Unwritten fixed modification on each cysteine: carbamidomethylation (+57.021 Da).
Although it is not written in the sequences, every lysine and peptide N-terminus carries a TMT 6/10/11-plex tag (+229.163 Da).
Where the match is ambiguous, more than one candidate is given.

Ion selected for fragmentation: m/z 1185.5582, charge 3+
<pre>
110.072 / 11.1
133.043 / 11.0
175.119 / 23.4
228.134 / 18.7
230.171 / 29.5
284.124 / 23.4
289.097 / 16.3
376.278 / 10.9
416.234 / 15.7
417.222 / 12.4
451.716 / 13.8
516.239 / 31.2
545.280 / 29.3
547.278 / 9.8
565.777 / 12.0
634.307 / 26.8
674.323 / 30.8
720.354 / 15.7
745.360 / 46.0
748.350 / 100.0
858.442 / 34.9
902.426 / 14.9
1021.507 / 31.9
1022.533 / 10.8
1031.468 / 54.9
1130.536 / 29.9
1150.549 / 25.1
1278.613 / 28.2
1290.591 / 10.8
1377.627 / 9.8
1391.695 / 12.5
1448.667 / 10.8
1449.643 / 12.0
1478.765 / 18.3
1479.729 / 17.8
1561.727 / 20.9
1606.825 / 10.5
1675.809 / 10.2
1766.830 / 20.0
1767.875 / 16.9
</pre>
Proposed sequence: GEMSNPGEVCSALNLCQSLQEYLAEQNQR
Estimated confidence: 99%
Elemental formula: C143[13C]4H237N42[15N]O53S3
Calculated monoisotopic mass: 3553.6439 Da
Precursor mass error: +2.5 ppm
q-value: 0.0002
From protein: Prosaposin (Psap, P10960)
Location: 123-151
Precursor neutral mass: 3553.653 Da
Residues whose order the peaks leave open: G1-E2, P6-G7, C10-L13, N14-L15, C16-S18, N27-Q28
Fragment matches:
- 175.119: y1
- 417.222: y3
- 545.280: y4
- 674.323: y5
- 745.360: y6
- 858.442: y7
- 1021.507: y8
- 1150.549: y9
- 1278.613: y10
- 1391.695: y11
- 1766.830: y14
- 416.234: b2
- 547.278: b3
- 634.307: b4
- 748.350: b5
- 902.426: b7
- 1031.468: b8
- 1130.536: b9
- 1561.727: b13
- 720.354: a5
- 228.134: LN internal
- 284.124: PGE internal
- 289.097: CQ internal
- 133.043: imm C(cam)
- 230.171: intact tag

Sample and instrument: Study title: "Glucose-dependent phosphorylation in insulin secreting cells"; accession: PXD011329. The sample derives from Rattus norvegicus. The peptides result from digestion with trypsin. Spectrometer: LTQ Orbitrap Elite.